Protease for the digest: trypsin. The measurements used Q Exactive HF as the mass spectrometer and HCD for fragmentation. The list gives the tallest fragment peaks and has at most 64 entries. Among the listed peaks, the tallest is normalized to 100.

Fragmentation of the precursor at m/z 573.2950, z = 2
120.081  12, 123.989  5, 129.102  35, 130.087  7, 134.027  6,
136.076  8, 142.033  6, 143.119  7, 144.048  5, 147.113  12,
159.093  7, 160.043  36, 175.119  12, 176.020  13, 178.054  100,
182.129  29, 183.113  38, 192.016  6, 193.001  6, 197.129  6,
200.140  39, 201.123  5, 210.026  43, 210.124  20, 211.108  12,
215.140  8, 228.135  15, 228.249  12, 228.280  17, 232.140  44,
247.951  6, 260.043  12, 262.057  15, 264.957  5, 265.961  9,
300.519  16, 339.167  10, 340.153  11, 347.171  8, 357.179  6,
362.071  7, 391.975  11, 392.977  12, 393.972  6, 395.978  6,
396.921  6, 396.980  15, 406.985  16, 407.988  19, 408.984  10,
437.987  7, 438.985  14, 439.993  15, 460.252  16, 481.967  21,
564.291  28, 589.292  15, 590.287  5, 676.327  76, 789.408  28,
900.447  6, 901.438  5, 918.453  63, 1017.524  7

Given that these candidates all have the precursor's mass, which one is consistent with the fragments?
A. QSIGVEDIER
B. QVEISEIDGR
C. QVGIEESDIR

Best fit: B

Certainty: high
Peaks accounted for: 175.119 -> y(1), 200.140 -> a(2), 210.124 -> b(2)-H2O, 211.108 -> b(2)-NH3, 228.135 -> b(2), 232.140 -> y(2), 339.167 -> b(3)-H2O, 340.153 -> b(3)-NH3, 347.171 -> y(3), 357.179 -> b(3), 460.252 -> y(4), 564.291 -> prec-H2O++, 589.292 -> y(5), 676.327 -> y(6), 789.408 -> y(7), 900.447 -> y(8)-H2O, 918.453 -> y(8), 1017.524 -> y(9)